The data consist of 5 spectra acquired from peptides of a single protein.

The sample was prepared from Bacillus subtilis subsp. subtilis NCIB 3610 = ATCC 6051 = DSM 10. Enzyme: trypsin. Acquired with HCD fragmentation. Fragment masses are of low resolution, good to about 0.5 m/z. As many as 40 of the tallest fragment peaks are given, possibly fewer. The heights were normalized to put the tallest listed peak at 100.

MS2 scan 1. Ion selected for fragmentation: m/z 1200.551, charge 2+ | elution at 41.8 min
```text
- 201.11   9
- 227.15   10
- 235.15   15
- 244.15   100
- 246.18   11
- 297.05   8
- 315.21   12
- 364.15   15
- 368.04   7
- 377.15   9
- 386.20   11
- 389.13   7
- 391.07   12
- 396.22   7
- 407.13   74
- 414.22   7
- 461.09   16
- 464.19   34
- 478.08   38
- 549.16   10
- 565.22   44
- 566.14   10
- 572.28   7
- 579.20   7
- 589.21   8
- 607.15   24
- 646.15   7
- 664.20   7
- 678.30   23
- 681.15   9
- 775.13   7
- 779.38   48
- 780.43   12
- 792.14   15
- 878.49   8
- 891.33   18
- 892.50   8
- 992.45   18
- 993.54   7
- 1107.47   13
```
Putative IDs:
#1 DQYAEGQVEGTDDNVTLTSMVK - 99%
Fragment annotation:
244.15 b2
246.18 y2
377.15 y3
389.13 b3-18
407.13 b3
461.09 b4-17
464.19 y4
478.08 b4
565.22 y5
566.14 y5+i
579.20 a5
589.21 b5-18
607.15 b5
646.15 b6-18
664.20 b6
678.30 y6
775.13 b7-17
779.38 y7
780.43 y7+i
792.14 b7
878.49 y8
891.33 b8
892.50 b8+i
992.45 y9
993.54 y9+i
1107.47 y10

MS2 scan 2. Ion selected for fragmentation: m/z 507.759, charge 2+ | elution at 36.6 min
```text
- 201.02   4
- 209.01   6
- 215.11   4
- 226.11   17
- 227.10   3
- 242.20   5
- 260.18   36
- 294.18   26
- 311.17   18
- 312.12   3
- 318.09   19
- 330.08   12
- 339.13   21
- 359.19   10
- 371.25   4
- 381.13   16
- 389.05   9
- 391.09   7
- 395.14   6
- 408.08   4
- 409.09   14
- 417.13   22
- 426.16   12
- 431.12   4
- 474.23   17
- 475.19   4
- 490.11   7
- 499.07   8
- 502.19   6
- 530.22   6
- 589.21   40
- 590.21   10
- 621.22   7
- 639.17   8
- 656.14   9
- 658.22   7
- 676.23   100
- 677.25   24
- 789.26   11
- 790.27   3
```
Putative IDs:
#1 [-17.0265]-QNLSDDVIK - 99%
Fragment annotation:
209.01 b2-17
226.11 b2
242.20 y2-18
260.18 y2
311.17 a3
339.13 b3
359.19 y3
395.14 y7^2
408.08 b4-18
409.09 b4-17
426.16 b4
474.23 y4
475.19 y4+i
589.21 y5
590.21 y5+i
639.17 b6-17
656.14 b6
658.22 y6-18
676.23 y6
677.25 y6+i
789.26 y7
790.27 y7+i

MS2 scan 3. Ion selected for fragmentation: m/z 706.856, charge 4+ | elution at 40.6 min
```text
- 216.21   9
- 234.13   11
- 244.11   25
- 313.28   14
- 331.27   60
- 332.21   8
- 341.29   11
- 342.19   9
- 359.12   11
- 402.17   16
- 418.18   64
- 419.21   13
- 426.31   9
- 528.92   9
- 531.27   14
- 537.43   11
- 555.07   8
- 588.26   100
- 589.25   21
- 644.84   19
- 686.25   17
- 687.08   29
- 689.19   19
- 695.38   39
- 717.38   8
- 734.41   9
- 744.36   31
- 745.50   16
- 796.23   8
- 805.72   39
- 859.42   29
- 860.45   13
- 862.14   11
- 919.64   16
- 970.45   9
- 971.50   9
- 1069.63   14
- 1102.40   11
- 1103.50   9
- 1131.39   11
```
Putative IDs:
#1 KASDGKFPGGETLTYGLDQDGVGISPSK - 99%
Fragment annotation:
234.13 y2
331.27 y3
402.17 b4
418.18 y4
419.21 y4+i
531.27 y5
588.26 y6
589.25 y6+i
644.84 b13^2
695.38 b14^2
717.38 b7-17
734.41 b7
744.36 y8
745.50 y8+i
805.72 b16^2
859.42 y9
862.14 b17^2
919.64 b18^2
970.45 y10-17
1069.63 b21^2
1102.40 y11
1103.50 y11+i

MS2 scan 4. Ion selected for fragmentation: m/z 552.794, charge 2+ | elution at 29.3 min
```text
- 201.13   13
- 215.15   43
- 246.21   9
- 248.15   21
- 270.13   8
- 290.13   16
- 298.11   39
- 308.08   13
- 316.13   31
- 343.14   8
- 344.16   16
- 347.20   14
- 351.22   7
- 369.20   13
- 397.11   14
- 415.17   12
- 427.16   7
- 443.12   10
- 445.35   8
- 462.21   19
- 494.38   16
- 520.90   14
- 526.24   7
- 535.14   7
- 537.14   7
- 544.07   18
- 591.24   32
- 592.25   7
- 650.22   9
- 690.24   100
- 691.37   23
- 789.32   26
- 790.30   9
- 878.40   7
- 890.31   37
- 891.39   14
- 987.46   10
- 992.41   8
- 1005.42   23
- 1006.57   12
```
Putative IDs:
#1 VDTVVEDVTK - 99%
Fragment annotation:
215.15 b2
248.15 y2
298.11 b3-18
316.13 b3
347.20 y3
397.11 b4-18
415.17 b4
462.21 y4
494.38 y9-18^2
544.07 precursor-18^2
591.24 y5
592.25 y5+i
690.24 y6
691.37 y6+i
789.32 y7
790.30 y7+i
890.31 y8
891.39 y8+i
987.46 y9-18
1005.42 y9
1006.57 y9+i

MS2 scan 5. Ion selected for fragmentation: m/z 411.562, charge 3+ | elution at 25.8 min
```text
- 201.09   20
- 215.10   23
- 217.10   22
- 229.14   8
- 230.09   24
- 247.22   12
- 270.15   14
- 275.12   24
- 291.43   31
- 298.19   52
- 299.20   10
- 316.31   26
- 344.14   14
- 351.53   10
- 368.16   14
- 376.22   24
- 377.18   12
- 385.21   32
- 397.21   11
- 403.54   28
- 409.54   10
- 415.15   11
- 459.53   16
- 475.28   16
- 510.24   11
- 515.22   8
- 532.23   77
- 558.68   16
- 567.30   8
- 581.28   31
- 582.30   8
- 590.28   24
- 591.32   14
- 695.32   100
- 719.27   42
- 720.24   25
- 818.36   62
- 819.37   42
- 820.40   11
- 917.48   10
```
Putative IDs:
#1 VDTVVEDVTKK - 99%
Fragment annotation:
215.10 b2
275.12 y2
298.19 b3-18
376.22 y3
397.21 b4-18
409.54 y7^2
415.15 b4
459.53 y8^2
475.28 y4
510.24 y9^2
567.30 y10^2
590.28 y5
719.27 y6
720.24 y6+i
818.36 y7
819.37 y7+i
917.48 y8

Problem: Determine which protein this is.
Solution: ABC transporter guanosine-binding protein NupN (nupN, O05252).

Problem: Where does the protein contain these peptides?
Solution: DQYAEGQVEGTDDNVTLTSMVK (262-283), VDTVVEDVTK (285-294), VDTVVEDVTKK (285-295), KASDGKFPGGETLTYGLDQDGVGISPSK (295-322), QNLSDDVIK (323-331).

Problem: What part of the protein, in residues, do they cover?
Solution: 19% of the protein: 69 of 359 residues.